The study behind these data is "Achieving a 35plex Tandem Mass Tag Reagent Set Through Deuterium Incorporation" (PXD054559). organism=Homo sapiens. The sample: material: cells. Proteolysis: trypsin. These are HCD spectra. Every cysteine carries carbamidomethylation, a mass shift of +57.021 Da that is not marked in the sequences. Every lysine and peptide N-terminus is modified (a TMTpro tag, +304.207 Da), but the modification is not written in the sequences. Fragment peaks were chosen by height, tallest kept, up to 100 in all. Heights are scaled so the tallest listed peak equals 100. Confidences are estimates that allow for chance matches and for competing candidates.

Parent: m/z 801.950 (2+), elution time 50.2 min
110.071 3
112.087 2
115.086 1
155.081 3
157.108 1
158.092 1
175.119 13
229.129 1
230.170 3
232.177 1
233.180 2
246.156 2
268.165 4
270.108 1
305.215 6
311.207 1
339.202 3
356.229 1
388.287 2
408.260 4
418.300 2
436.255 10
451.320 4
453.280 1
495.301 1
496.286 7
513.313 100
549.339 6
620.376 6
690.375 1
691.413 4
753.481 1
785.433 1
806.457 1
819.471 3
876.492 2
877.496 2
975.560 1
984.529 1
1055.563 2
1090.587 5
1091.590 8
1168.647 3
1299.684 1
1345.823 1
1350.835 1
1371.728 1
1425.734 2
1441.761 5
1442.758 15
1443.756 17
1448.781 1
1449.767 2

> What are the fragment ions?
175.119 = y1, 246.156 = y2, 513.313 = y5, 436.255 = b1, 549.339 = b2, 620.376 = b3, 691.413 = b4, 819.471 = b5, 876.492 = b6, 975.560 = b7, 1090.587 = b8, 157.108 = y1-18, 158.092 = y1-17, 229.129 = y2-17, 496.286 = y5-17, 408.260 = a1, 155.081 = internal-PG, 268.165 = internal-PGL, 270.108 = internal-DPG, 339.202 = internal-PGLA, 112.087 = immonium R-17, 305.215 = cleaved tag

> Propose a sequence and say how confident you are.
MLAAQGVDPGLAR, almost certain, 99%

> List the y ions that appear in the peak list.
y1, y2 and y5.

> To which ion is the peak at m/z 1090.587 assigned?
The peak at m/z 1090.587 is the ion b8, which here means the first 8 residues (MLAAQGVD), charge 1+.

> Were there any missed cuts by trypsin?
No, none.